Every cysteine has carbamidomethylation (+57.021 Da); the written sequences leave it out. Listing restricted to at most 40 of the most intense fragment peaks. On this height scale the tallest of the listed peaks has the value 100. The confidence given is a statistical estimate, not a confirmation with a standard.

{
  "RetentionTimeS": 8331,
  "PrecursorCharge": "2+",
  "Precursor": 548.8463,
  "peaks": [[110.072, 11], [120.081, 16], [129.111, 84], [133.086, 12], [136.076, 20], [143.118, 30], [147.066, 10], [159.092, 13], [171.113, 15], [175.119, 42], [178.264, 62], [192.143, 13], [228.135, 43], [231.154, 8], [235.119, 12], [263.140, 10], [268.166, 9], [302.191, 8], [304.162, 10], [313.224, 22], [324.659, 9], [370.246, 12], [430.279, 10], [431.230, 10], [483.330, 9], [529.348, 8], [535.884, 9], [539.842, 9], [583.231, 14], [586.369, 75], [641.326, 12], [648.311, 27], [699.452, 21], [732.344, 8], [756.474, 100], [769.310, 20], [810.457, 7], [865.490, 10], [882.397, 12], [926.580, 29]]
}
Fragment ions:
175.119 y1 +R
430.279 y4 +ALA
529.348 y5 +V
586.369 y6 +G
699.452 y7 +I
756.474 y8 +G
926.580 y10 +GL
171.113 b2 +GL
228.135 b3 +G
143.118 a2
539.842 precursor-H2O 2+
Assignment: GLGLGIGVALAR
Confidence: 0.99
Alternatives: none close
Theoretical neutral mass: 1095.6764 Da
Precursor error: +1.5 ppm
Matched intensity: 44%
Bonds covered: 8 of 11
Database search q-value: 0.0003
Source protein: Probable 3-oxoacyl-[acyl-carrier-protein] reductase protein (RHE_CH01307, Q2KAM4)
Residues: 18-29
Observed mass: 1095.678 Da
Order not shown by the fragments: G1-L2, A9-A11

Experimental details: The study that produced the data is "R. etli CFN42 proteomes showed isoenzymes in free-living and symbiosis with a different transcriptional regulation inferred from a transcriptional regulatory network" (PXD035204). The origin of the sample is Rhizobium etli CFN 42. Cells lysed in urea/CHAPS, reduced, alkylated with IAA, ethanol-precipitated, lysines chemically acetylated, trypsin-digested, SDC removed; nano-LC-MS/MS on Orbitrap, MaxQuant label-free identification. Conditions of this sample: strain: CFN42; material: free-living cells; setting: free-living culture; time: 6 h growth; medium: minimal medium with ammonium chloride and succinate. Digestion protease: trypsin. Mass spectrometer LTQ, fragmentation HCD.